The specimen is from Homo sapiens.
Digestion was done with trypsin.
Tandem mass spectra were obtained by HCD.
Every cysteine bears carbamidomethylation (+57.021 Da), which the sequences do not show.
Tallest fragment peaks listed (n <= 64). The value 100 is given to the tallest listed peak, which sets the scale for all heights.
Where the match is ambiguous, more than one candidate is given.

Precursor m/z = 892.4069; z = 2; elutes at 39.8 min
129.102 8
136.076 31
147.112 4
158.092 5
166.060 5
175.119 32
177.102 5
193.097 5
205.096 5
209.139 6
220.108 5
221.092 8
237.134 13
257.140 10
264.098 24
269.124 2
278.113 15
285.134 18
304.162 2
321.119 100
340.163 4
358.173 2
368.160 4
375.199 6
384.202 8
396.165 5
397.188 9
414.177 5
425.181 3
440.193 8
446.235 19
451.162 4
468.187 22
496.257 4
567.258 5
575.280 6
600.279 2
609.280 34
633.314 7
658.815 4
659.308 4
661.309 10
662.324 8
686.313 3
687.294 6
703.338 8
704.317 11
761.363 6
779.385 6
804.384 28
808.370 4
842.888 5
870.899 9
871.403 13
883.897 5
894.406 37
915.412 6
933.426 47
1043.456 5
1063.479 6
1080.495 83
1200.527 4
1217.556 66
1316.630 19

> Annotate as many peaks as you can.
175.119: y1 +R | 304.162: y2 +E | 375.199: y3 +A | 446.235: y4 +A | 575.280: y5 +E | 703.338: y6 +Q | 804.384: y7 +T | 933.426: y8 +E | 1080.495: y9 +F | 1217.556: y10 +H | 609.280: y10^2 | 1316.630: y11 +V | 658.815: y11^2 | 264.098: b2 +[Carbamyl]-GY | 321.119: b3 +G | 468.187: b4 +F | 567.258: b5 +V | 704.317: b6 +H | 158.092: y1-17 | 358.173: y3-17 | 915.412: y8-18 | 1200.527: y10-17 | 600.279: y10-18^2 | 440.193: a4 | 883.897: prec-17^2 | 177.102: int GF-28 | 193.097: int YG-28 | 205.096: int GF | 209.139: int VH-28 | 221.092: int YG | 237.134: int VH | 257.140: int HF-28 | 285.134: int HF | 368.160: int YGF | 384.202: int FVH | 396.165: int HFE-18 | 414.177: int HFE | 136.076: Imm-Y

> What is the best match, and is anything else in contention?
[Carbamyl]-GYGFVHFETQEAAER - very strong, 99%

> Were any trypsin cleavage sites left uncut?
Missed cleavages: none.

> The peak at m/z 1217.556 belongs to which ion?
m/z 1217.556: y10, the last 10 residues (HFETQEAAER), charge 1+.

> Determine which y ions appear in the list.
y1, y2, y3, y4, y5, y6, y7, y8, y9, y10 and y11.

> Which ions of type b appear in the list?
b2, b3, b4, b5 and b6.